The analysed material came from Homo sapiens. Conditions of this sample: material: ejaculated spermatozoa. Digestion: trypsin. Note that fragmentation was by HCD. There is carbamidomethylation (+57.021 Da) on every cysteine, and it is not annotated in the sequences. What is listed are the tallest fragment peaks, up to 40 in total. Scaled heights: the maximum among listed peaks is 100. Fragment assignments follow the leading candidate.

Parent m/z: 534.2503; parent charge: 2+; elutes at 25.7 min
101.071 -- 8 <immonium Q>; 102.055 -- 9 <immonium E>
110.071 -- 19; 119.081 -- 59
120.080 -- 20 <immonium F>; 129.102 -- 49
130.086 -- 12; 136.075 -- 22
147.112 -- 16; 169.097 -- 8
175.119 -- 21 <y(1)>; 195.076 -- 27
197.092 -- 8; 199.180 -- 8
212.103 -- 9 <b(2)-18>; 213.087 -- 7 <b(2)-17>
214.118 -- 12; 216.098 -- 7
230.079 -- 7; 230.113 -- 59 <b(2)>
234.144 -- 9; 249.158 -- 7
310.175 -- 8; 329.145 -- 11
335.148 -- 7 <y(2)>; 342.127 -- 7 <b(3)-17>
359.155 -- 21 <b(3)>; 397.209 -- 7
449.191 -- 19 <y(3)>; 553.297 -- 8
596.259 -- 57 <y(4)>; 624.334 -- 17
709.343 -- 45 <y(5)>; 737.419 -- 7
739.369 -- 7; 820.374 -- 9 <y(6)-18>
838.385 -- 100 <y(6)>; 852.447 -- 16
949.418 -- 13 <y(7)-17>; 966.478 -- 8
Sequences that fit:
  TQEIFNCR: very high, 99%
PTMs: only the fixed ones | Elemental formula: C44H70N14O15S | Theoretical neutral mass: 1066.4866 Da | Backbone bonds with an ion: 6 of 7 | Protein match: Dynein axonemal intermediate chain 3 (DNAI3, Q8IWG1) | Position in protein: 48-55